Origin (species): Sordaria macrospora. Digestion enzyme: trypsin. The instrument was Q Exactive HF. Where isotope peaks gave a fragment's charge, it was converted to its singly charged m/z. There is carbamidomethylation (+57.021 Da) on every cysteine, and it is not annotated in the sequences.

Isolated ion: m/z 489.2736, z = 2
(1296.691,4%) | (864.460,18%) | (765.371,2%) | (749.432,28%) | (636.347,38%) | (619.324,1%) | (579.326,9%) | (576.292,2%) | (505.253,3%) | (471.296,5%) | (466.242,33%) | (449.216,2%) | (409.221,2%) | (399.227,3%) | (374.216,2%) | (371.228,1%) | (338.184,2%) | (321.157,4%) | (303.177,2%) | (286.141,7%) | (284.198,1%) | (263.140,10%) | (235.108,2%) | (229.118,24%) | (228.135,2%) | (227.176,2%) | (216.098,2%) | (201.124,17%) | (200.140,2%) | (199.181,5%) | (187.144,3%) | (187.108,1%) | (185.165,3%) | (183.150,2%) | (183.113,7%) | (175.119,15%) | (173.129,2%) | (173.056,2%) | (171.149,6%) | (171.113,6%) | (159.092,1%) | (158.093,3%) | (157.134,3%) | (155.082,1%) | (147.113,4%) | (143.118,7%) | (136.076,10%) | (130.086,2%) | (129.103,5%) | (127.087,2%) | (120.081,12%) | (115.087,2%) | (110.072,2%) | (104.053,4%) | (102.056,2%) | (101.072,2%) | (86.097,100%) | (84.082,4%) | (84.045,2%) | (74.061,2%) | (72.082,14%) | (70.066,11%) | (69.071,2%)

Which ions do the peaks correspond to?
- y(1), 175.119
- y(2), 338.184
- y(3), 409.221
- y(4), 466.242
- y(5), 579.326
- y(6), 636.347
- y(7), 749.432
- y(8), 864.460
- b(2), 229.118
- b(4), 399.227
- y(1)-17, 158.093
- y(2)-17, 321.157
- y(4)-17, 449.216
- y(6)-17, 619.324
- a(2), 201.124
- a(4), 371.228
- int. LG-28, 143.118
- int. LG, 171.113
- int. GIG, 228.135
- int. AY, 235.108
- int. LGI, 284.198
- int. DLG, 286.141
- imm. L/I, 86.097
- imm. Y, 136.076

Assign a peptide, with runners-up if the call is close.
  IDLGIGAYR (prob. 99%)

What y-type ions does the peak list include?
y1, y2, y3, y4, y5, y6, y7 and y8.

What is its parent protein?
Aspartate aminotransferase (SMACR_01203, A0A8S8ZXZ0), residues 97 to 105.

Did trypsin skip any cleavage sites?
Zero.